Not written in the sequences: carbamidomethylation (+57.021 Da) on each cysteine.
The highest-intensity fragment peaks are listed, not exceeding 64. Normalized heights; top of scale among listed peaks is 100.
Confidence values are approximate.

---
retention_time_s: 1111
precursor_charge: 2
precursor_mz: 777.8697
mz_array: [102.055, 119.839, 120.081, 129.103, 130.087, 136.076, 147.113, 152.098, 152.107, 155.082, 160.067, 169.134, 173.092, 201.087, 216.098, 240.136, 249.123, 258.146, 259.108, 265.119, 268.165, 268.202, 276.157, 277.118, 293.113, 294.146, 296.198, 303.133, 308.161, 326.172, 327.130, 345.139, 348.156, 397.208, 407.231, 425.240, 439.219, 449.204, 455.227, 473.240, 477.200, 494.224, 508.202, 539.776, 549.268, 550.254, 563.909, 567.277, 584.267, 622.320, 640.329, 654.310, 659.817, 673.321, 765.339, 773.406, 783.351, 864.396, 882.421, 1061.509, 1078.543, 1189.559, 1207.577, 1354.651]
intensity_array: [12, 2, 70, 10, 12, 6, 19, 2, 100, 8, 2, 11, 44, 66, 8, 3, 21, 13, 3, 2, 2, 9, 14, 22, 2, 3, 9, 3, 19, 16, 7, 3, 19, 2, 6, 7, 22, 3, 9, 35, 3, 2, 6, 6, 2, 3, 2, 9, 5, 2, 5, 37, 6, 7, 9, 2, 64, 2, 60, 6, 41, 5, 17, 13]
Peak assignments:
y1	147.11
y2	276.16
y3	439.22
y4	567.28
y5	654.31
y6	783.35
y7	882.42
y8	1078.54
y8^2+	539.78
y9	1207.58
y10	1354.65
b2	201.09
b3	348.16
b4	477.20
b5	673.32
y1-H2O	129.10
y1-NH3	130.09
y2-H2O	258.15
y4-H2O	549.27
y4-NH3	550.25
y6-H2O	765.34
y8-NH3	1061.51
a2	173.09
a4	449.20
int(SQ)	216.10
int(EF-CO)	249.12
int(EF-H2O)	259.11
int(YE-CO)	265.12
int(K(+68.03)V-CO)	268.20
int(EF)	277.12
int(YE)	293.11
int(K(+68.03)V)	296.20
int(EK(+68.03)-H2O)	308.16
int(EK(+68.03))	326.17
int(ESQ-H2O)	327.13
int(ESQ)	345.14
int(EK(+68.03)V-H2O)	407.23
int(EK(+68.03)V)	425.24
int(FEK(+68.03)-H2O)	455.23
int(FEK(+68.03))	473.24
int(ESQY)	508.20
immonium E	102.06
immonium F	120.08
immonium Y	136.08
Matches: {"AEFEK(+68.03)VESQYEK": 0.99}
Theoretical neutral mass: 1553.7250 Da
Precursor mass error: -0.1 ppm
Bond coverage: 10 of 11

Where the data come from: Material from Escherichia coli was analysed. Whole-cell protein digested with trypsin; crotonyl-lysine peptides enriched with anti-crotonyl resin; nanoLC on a 15 cm C18 column with a 40 min gradient; NSI Q Exactive Plus MS/MS. Sample conditions: material: whole-cell protein; genotype: wild type; extract: crotonyl-lysine peptide enrichment. enzyme=trypsin. Fragmentation mode: HCD.